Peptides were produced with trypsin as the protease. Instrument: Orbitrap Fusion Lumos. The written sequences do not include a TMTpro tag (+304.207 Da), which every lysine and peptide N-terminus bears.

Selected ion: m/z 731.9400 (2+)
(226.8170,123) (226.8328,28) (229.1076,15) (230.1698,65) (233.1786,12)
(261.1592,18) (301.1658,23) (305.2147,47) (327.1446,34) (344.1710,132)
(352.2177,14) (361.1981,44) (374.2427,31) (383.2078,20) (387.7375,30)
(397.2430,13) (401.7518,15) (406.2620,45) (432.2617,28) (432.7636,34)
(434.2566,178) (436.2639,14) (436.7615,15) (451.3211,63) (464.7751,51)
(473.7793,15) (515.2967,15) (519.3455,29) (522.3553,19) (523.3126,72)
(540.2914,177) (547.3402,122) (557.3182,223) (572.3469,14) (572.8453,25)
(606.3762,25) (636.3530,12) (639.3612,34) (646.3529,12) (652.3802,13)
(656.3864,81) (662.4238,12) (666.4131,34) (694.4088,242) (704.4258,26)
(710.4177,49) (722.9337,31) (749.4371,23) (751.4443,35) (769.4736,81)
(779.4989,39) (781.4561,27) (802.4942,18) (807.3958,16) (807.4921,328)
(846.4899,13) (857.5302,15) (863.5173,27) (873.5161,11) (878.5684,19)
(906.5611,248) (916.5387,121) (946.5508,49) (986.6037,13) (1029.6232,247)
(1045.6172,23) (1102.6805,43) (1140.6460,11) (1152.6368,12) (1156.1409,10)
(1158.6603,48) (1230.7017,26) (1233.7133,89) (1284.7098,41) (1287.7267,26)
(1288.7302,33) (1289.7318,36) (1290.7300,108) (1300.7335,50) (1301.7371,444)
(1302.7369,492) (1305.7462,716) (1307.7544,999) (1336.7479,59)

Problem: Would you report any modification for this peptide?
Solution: No.

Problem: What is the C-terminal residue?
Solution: Arginine, i.e. R.

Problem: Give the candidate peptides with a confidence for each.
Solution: ELFIVPVWR
Certainty: 0.99

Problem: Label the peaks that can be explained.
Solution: 305.2147 whole tag; 344.1710 y2-NH3; 361.1981 y2; 374.2427 int LFI; 383.2078 int PVW; 406.2620 a1; 434.2566 b1; 519.3455 a2; 540.2914 y4-NH3; 547.3402 b2; 557.3182 y4; 639.3612 y5-NH3; 656.3864 y5; 666.4131 a3; 694.4088 b3; 722.9337 precursor-H2O++; 769.4736 y6; 779.4989 a4; 807.4921 b4; 878.5684 a5; 906.5611 b5; 916.5387 y7; 1029.6232 y8; 1102.6805 b7
Likely co-fragmented peptide: TLSPVSGVVVAVAGMAK, 3+, precursor 732.11. Ions: 451.3211 y1; 522.3553 y2; 606.3762 b3; 710.4177 y4; 781.4561 y5; 802.4942 b5; 946.5508 b7; 1045.6172 b8